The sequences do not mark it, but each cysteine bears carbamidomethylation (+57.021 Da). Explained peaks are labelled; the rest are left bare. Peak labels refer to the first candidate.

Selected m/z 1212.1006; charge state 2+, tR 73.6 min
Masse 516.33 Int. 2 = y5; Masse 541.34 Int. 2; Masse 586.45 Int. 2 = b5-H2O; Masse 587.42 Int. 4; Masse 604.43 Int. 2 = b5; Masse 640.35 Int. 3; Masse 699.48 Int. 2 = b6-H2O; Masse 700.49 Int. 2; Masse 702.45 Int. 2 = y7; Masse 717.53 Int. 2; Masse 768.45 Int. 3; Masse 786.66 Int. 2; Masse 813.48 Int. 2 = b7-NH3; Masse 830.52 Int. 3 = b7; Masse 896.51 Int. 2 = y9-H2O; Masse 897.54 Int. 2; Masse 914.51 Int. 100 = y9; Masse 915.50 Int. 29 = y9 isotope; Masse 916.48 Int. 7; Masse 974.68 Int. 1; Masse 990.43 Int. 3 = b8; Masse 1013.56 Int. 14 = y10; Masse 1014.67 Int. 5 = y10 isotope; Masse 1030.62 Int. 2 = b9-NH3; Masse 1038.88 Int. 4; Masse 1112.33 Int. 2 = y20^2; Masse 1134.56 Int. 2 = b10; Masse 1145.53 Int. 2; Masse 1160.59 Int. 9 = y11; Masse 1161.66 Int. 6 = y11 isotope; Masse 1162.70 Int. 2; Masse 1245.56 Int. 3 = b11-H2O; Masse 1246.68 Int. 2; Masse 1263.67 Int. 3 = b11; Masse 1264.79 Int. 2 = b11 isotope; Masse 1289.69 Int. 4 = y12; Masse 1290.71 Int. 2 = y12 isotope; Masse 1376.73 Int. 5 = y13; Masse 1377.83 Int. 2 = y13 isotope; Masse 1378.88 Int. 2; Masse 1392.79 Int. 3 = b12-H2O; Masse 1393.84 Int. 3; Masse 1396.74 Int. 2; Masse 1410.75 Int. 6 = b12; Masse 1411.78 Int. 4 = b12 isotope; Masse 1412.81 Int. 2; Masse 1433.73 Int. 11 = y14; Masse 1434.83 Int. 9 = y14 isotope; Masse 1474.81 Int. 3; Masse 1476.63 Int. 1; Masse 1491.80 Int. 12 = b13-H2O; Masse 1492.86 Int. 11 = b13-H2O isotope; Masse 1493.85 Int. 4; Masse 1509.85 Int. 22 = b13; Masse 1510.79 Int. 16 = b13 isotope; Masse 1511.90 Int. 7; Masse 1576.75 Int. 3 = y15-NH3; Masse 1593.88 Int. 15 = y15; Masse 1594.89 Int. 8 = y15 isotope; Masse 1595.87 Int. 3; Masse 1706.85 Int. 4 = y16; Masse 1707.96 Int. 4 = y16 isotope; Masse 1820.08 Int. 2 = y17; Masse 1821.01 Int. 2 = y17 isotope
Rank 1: LSFQQLLCGSEFVPDDAAAVQK, 99%
Formula: C107H167N27O35S | Theoretical neutral mass: 2422.1839 Da | Precursor error: +1.1 ppm | Explained intensity: 84% | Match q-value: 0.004 | Observed mass: 2422.187 Da | Peptide ends: one end was not made by the enzyme | Residues whose order the peaks leave open: L1-S2, F3-Q5, P14-D15, D16-A17, A18-K22

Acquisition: Organism of origin: Trypanosoma brucei brucei TREU927. Conditions of this sample: strain: TREU927; material: affinity-purified mitoribosomal small subunit assembly intermediate. Peptides were produced with trypsin as the protease. Acquired on LTQ Orbitrap Elite. Fragment masses are of low resolution, good to about 0.5 m/z.